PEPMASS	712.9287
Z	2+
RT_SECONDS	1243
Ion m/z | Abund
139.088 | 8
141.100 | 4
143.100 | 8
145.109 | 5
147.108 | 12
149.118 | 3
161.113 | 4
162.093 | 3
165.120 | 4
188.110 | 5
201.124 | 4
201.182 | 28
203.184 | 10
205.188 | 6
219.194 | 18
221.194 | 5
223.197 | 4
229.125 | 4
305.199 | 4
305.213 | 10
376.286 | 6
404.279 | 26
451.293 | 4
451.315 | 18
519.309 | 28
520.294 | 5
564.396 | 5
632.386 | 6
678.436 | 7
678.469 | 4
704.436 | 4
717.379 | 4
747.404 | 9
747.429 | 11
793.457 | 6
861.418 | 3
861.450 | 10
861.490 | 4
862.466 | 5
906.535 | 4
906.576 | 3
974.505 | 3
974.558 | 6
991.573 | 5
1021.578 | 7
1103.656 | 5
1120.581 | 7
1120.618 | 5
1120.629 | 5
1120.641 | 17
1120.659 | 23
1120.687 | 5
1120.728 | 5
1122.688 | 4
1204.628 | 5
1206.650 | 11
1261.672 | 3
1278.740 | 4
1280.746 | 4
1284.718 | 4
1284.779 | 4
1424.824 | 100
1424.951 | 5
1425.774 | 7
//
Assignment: (itraq8)-VDIDNIK(itraq8)
Reliability: moderate, 70%
Next best: (itraq8)-VDLDNIK(itraq8) (very low, 30%)
Leucine and isoleucine cannot be told apart here.
Fragment assignments (best match):
m/z 305.21: tag ion
m/z 376.29: a(1)
m/z 404.28: b(1)
m/z 451.32: y(1)
m/z 519.31: b(2)
m/z 564.40: y(2)
m/z 632.39: b(3)
m/z 678.44: y(3)
m/z 704.44: p-NH3++
m/z 747.43: b(4)
m/z 793.46: y(4)
m/z 861.45: b(5)
m/z 862.47: b(5) M+1
m/z 906.58: y(5)
m/z 974.56: b(6)
m/z 1021.58: y(6)

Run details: Sampled organism(s): Thermococcus eurythermalis. The proteome of the piezophilic hyperthermophilic archaeon Thermococcus eurythermalis A501 was profiled to study cross-stress adaptation. This dataset covers pH adaptation: cells grown at low pH (pH 4) or high pH (pH 9), compared with optimal conditions (85°C, pH 7, 2.3% NaCl), with four replicate cultures per condition quantified by 8-plex iTRAQ. Sample details: strain: A501; material: cells; medium: Thermococcales rich medium; time: mid-exponential phase; mixed conditions: pH 4, pH 7 (control), pH 9; genome: CP008887-CP008888. The proteins underwent trypsin digestion. Measurements were performed with TripleTOF 5600 as the instrument.